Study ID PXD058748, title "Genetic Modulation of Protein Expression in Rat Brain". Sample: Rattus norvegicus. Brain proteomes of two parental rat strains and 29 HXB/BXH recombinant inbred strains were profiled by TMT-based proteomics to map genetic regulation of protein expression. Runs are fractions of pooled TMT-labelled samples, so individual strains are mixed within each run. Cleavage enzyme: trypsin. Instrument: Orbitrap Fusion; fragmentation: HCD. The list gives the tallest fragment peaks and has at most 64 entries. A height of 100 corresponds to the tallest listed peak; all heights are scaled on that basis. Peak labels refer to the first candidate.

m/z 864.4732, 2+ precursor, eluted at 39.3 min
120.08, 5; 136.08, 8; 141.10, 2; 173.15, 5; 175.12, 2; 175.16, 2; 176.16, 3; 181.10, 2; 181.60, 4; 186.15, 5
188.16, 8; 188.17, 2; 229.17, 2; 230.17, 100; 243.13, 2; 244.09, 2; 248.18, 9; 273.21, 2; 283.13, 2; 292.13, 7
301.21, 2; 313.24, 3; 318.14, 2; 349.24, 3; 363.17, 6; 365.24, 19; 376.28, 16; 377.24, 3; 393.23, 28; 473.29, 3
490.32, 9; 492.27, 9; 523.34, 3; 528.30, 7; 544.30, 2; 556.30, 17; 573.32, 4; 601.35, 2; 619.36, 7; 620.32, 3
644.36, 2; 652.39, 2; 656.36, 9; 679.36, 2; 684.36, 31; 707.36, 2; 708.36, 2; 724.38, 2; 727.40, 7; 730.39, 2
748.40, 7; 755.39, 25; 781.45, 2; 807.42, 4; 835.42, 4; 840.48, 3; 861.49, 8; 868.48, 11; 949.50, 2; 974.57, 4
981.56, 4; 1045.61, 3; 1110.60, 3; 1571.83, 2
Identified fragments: 376.28 -> y1 +K[+229.1629], 523.34 -> y2 +F, 652.39 -> y3 +E, 377.24 -> b1 +[+229.1629]-F, 492.27 -> b2 +D, 620.32 -> b3 +Q, 707.36 -> b4 +S, 835.42 -> b5 +Q, 349.24 -> a1, 679.36 -> a4, 807.42 -> a5, 120.08 -> immonium F, 230.17 -> whole tag
Peptide call: [+229.1629]-FDQSQIQEFK[+229.1629]
Estimated confidence: strong, 90%
Other candidates: none in contention
Modified residues: a TMT 6/10/11-plex tag on the N-terminus and a TMT 6/10/11-plex tag on K10
Chemical formula: C73[13C]8H124N16[15N]2O23
Calculated mass: 1726.9296 Da
Mass error: +1.3 ppm
Share of listed intensity explained: 34%
Bond coverage: 8 of 9
Precursor neutral mass: 1726.932 Da